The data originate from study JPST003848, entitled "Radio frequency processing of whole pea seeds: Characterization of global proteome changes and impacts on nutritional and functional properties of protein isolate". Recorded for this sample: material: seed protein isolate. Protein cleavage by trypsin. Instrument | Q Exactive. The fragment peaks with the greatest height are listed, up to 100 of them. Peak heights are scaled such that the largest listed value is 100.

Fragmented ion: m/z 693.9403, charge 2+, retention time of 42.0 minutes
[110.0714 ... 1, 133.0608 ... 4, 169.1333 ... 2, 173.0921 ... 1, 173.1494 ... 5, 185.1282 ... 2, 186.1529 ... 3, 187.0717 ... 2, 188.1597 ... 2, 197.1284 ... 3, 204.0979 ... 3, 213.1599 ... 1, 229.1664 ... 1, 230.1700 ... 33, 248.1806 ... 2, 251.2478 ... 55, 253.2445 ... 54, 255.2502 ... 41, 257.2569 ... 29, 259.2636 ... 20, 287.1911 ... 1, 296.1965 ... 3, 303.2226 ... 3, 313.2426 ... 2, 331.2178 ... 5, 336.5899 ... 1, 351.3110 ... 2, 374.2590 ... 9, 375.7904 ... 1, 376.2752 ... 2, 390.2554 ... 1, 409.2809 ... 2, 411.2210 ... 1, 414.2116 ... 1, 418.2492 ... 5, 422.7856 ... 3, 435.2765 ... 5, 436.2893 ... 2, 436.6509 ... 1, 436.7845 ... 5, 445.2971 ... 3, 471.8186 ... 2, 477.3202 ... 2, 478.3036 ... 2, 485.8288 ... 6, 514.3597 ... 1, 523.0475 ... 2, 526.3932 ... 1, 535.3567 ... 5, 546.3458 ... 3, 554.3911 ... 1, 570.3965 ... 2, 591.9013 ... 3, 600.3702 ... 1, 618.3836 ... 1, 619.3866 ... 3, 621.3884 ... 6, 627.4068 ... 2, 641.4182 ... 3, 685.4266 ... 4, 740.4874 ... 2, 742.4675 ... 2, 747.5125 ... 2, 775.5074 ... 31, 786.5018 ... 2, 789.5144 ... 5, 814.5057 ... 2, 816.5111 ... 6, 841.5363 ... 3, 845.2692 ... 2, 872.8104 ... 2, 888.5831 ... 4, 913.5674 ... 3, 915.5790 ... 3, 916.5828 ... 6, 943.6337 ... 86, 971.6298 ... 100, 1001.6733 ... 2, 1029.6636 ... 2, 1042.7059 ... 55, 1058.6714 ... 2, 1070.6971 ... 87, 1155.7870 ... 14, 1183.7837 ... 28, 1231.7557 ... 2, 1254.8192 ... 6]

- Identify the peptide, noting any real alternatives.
  1. [TMT6plex]-TSK[TMT6plex]PVVIAN [confident]

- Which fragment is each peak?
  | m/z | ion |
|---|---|
| 133.0608 | y1+ +N |
| 204.0979 | y2+ +A |
| 331.2178 | b1+ +[TMT6plex]-T |
| 418.2492 | b2+ +S |
| 775.5074 | b3+ +K[TMT6plex] |
| 436.7845 | b4++ +P |
| 971.6298 | b5+ +V |
| 1070.6971 | b6+ +V |
| 1183.7837 | b7+ +I |
| 1254.8192 | b8+ +A |
| 187.0717 | y2-NH3+ |
| 303.2226 | a1+ |
| 390.2554 | a2+ |
| 747.5125 | a3+ |
| 943.6337 | a5+ |
| 1042.7059 | a6+ |
| 1155.7870 | a7+ |
| 685.4266 | precursor-NH3++ |
| 296.1965 | PVV internal |
| 409.2809 | PVVI internal |
| 641.4182 | SK[TMT6plex]PV internal |
| 230.1700 | tag ion |

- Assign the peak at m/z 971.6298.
  The annotation at m/z 971.6298 is b5+, which stands for the first 5 residues (TSKPV), charge 1+.

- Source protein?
  Peptidyl-prolyl cis-trans isomerase (KIW84_074055, A0A9D4VQB0, Pisum sativum), residues 159 to 167.